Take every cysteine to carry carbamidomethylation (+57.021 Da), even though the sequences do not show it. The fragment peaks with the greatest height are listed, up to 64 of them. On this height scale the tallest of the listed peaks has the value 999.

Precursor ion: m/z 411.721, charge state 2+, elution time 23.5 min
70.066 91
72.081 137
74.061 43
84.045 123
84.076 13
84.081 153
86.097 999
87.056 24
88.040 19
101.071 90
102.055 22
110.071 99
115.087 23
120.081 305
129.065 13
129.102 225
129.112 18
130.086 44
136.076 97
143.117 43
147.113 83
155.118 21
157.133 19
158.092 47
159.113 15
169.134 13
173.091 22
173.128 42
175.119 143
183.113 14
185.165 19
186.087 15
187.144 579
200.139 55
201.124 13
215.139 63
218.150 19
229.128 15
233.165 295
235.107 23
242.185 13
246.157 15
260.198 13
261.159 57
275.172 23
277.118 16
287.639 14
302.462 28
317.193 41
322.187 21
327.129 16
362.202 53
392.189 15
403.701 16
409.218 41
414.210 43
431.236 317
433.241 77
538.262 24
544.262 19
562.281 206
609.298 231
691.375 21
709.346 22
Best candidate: LFEASGAK [confident, 99%]
Formula: C37H59N9O12 | Theoretical neutral mass: 821.4283 Da | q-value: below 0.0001 | Protein match: Putative alpha-L-fucosidase (100121222, A0A7M7LJH5) | Residues: 134-141 | Protein's organism: Nasonia vitripennis | Neutral mass: 821.427 Da
Matched peaks: Imm-E-H2O at 84.045 | Imm-K-NH3 at 84.081 | Imm-L/I at 86.097 | GA-CO internal at 101.071 | Imm-E at 102.055 | Imm-F at 120.081 | GA internal at 129.065 | y1-H2O at 129.102 | y1-NH3 at 130.086 | y1 at 147.113 | y4-NH3++ at 173.091 | y2-H2O at 200.139 | y2-NH3 at 201.124 | y2 at 218.150 | a2 at 233.165 | b2 at 261.159 | y3 at 275.172 | FE internal at 277.118 | y4 at 362.202 | y5 at 433.241 | y6 at 562.281 | y7 at 709.346

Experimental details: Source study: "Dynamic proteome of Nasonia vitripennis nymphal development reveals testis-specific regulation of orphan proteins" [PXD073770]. Material from Nasonia vitripennis was analysed. Digestion enzyme: trypsin. The data come from Q Exactive HF.